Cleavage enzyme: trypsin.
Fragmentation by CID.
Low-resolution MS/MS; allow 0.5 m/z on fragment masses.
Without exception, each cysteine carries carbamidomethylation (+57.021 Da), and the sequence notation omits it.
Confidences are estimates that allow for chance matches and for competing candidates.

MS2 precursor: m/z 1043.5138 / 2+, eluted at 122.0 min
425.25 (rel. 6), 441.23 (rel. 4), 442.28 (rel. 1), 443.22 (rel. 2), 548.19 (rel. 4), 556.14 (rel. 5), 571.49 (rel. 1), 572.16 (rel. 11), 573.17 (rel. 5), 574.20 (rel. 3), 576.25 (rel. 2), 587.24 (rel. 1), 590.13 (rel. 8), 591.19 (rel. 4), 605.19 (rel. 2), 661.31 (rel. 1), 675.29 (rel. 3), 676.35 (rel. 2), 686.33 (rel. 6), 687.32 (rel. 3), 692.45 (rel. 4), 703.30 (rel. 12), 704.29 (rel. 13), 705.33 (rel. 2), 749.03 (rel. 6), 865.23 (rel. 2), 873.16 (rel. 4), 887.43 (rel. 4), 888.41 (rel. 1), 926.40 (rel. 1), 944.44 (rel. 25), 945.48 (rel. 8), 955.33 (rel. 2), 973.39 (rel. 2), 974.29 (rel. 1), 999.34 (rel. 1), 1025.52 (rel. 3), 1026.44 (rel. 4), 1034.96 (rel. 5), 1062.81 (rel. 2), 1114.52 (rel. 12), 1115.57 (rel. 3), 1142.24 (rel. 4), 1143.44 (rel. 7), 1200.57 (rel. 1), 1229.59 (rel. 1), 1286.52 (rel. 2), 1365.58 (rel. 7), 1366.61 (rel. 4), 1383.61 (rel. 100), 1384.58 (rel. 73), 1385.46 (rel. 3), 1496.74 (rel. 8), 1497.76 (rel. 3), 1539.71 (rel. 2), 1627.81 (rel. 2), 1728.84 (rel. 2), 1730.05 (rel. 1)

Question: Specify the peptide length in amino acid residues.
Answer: A total of 20 residues.

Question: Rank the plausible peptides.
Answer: (pyro)-QM(ox)VTMIPGDGIGPEISQSVK (prob. 0.98)

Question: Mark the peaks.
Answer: y14 (1383.61), y14 13C (1384.58), y9 (944.44), b6 (703.30), y11 (1114.52), b5-H2O (572.16), y15 (1496.74), y9 13C (945.48), b5 (590.13), y14-H2O (1365.58), b6-NH3 (686.33), y15 2+ (749.03), y5 (548.19), y8 (887.43), y14 2+ (692.45), b4-H2O (441.23), y15 13C (1497.76), b6-NH3 13C (687.32), a6 (675.29), y11 13C (1115.57), y17 (1728.84), y4-H2O (443.22), b9-NH3 (955.33), b4-H2O 13C (442.28), y8 13C (888.41), y6 (661.31)

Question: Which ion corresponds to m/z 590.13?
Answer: At m/z 590.13: b5, corresponding to the first 5 residues (QMVTM), charge 1+.

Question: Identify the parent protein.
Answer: Isocitrate dehydrogenase [NAD] subunit, mitochondrial (A0A8W8HLL3), residues 33 to 52; number of other genes with the same peptide: 3.